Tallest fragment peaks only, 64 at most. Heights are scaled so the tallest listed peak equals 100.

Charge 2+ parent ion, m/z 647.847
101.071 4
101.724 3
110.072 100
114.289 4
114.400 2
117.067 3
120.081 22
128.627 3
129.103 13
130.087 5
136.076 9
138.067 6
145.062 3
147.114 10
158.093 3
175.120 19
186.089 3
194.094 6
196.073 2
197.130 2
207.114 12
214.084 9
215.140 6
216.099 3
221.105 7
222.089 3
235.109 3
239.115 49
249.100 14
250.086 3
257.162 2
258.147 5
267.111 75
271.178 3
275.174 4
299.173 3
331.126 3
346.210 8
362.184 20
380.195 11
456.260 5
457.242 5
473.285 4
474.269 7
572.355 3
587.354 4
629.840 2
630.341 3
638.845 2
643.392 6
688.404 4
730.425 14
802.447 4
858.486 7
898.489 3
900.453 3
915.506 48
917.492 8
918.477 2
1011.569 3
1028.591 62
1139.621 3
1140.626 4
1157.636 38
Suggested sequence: HEIGQSAVNALR
Confidence in the match: very high, 99%
Not ruled out: none found
PTMs: none; Calculated monoisotopic mass: 1293.6789 Da; Bond coverage: 9 of 11; Stretches of unproven order: N9-L11
Fragment matches: 101.071 [immonium Q], 110.072 [immonium H], 158.093 [y1-17], 175.120 [y1], 186.089 [int GQ], 216.099 [int QS], 239.115 [a2], 249.100 [b2-18], 258.147 [int SAV], 267.111 [b2], 271.178 [y2-17], 299.173 [int IGQ], 362.184 [b3-18], 380.195 [b3], 456.260 [y4-17], 473.285 [y4], 572.355 [y5], 638.845 [p-18(2+)], 643.392 [y6], 730.425 [y7], 858.486 [y8], 915.506 [y9], 1011.569 [y10-17], 1028.591 [y10], 1139.621 [y11-18], 1140.626 [y11-18 M+1], 1157.636 [y11]

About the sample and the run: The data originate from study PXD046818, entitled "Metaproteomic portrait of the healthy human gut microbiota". Conditions of this sample: organism: human gut metagenome; material: feces; clinical group: healthy. Peptides were produced with trypsin as the protease. Instrument used: orbitrap. Fragmentation used: HCD.